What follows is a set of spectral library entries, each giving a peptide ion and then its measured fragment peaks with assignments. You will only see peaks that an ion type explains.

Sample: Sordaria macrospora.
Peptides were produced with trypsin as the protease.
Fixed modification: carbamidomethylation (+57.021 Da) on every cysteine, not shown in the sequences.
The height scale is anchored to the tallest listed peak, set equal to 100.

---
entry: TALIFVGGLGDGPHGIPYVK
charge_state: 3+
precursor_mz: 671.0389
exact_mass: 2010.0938
m_z: [286.176, 173.092, 506.297, 1366.720, 1139.586, 967.532, 219.149, 147.113, 199.181, 676.404, 246.181, 227.175, 261.159, 399.260, 733.392, 233.165, 910.509, 261.124, 360.191, 371.265, 247.143, 806.936, 1252.668, 409.242, 813.457, 233.128, 374.244, 268.166, 1082.562, 228.133, 407.232, 655.346]
RelativeIntensity: [100, 96, 96, 94, 53, 45, 30, 27, 26, 21, 20, 17, 15, 14, 14, 13, 13, 13, 12, 10, 9, 8, 8, 7, 6, 6, 5, 5, 5, 4, 4, 4]
label: ["b3", "b2", "y4", "y14", "y11", "y9", "int(FV-CO)", "y1", "int(LI-CO)", "y6", "y2", "int(LI)", "int(IF)", "b4", "y15²⁺", "int(IF-CO)", "y8", "int(PY)", "int(PYV)", "a4", "int(FV)", "y16²⁺", "y12", "y3", "y7", "int(PY-CO)", "int(LIF)", "b3-H2O", "y10", "int(GGL)", "y7²⁺", "y13²⁺"]
Confidence: firm, 99%

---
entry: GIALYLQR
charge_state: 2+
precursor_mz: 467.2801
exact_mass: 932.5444
m_z: [143.118, 579.326, 763.447, 171.113, 86.097, 242.150, 692.408, 157.134, 416.262, 175.119, 136.076, 185.128, 303.175, 286.151, 84.045, 562.299, 348.194, 399.234, 101.071, 405.213, 290.167]
RelativeIntensity: [100, 76, 68, 58, 55, 39, 32, 25, 24, 23, 16, 11, 9, 6, 4, 3, 3, 3, 3, 3, 2]
label: ["a2", "y4", "y6", "b2", "Imm-L/I", "b3", "y5", "int(IA-CO)", "y3", "y1", "Imm-Y", "int(IA)", "y2", "y2-NH3", "Imm-Q-NH3", "y4-NH3", "int(ALY)", "y3-NH3", "Imm-Q", "int(YLQ)", "y4²⁺"]
Confidence: firm, 99%